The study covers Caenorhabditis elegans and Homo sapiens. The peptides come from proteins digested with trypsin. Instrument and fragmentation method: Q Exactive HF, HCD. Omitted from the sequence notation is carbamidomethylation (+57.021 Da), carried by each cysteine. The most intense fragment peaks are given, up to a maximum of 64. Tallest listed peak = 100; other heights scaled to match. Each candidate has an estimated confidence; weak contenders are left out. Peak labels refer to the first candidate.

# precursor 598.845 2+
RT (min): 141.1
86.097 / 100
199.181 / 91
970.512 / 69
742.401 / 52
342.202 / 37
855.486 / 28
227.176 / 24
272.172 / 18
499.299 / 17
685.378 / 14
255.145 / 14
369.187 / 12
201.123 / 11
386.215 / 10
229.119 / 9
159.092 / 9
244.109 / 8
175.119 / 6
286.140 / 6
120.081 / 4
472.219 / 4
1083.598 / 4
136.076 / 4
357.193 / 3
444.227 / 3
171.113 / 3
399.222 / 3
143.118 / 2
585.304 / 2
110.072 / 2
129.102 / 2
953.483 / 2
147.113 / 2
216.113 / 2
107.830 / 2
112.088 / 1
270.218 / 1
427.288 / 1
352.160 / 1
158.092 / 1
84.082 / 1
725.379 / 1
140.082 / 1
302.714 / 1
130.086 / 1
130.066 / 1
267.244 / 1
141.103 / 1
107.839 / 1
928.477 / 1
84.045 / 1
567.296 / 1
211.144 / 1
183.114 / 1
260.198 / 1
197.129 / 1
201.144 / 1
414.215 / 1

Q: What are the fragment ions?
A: 175.119 y1 +R; 272.172 y2 +P; 386.215 y3 +N; 499.299 y4 +I; 685.378 y5 +W; 742.401 y6 +G; 855.486 y7 +L; 970.512 y8 +D; 1083.598 y9 +I; 227.176 b2 +LI; 342.202 b3 +D; 158.092 y1-NH3; 255.145 y2-NH3; 369.187 y3-NH3; 725.379 y6-NH3; 953.483 y8-NH3; 199.181 a2; 143.118 int(LG-CO); 171.113 int(LG); 201.123 int(ID-CO); 216.113 int(GW-CO); 229.119 int(ID); 244.109 int(GW); 286.140 int(DLG); 357.193 int(LGW); 399.222 int(IDLG); 414.215 int(WIN); 472.219 int(DLGW); 86.097 Imm-L/I; 112.088 Imm-R-NH3; 159.092 Imm-W

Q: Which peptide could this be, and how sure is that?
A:
  LIDLGWINPR, firm

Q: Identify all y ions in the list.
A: y1, y2, y3, y4, y5, y6, y7, y8 and y9.

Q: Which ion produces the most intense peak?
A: The peak at m/z 86.097 is assigned to Imm-L/I, which represents the immonium ion of leucine or isoleucine.